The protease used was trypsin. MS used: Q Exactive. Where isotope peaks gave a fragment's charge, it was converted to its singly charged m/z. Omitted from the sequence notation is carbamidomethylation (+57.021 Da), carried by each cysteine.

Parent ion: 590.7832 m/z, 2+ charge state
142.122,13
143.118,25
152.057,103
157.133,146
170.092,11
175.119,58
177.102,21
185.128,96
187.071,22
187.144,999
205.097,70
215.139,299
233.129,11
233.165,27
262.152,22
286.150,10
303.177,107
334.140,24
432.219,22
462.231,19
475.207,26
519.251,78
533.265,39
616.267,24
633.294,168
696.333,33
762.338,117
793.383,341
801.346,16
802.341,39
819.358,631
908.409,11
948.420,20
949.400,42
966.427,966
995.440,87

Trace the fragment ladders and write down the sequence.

The 2+ precursor at m/z 590.7832 corresponds to a neutral mass of 1179.552 Da.

Reading the y ions from the C-terminus, with water plus a proton (19.018) as the start:
y1 175.119: +156.101 = R
y2 303.177: +128.058 = Q
y3 432.219: +129.042 = E
y4 519.251: +87.032 = S
y5 633.294: +114.043 = N
y6 762.338: +129.044 = E
y7 819.358: +57.020 = G
y8 966.427: +147.069 = F
Subtract the last y ion from the whole peptide (MH+): 214.13 = a gap that could be L/I + T

Sequence with mass gaps: <214.13>FGENSEQR.

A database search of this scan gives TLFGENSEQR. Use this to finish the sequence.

The gap of 214.13 is TL, calculated 214.132.
Calculated mass 1179.552 Da; observed 1179.552 Da.

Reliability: 0.99
Assigned peaks: 175.119 is y1, 303.177 is y2, 432.219 is y3, 519.251 is y4, 633.294 is y5, 762.338 is y6, 819.358 is y7, 966.427 is y8, 215.139 is b2, 286.150 is y2-NH3, 616.267 is y5-NH3, 801.346 is y7-H2O, 948.420 is y8-H2O, 949.400 is y8-NH3, 475.207 is y8-NH3++, 187.144 is a2, 177.102 is internal FG-CO, 187.071 is internal GE, 205.097 is internal FG, 334.140 is internal FGE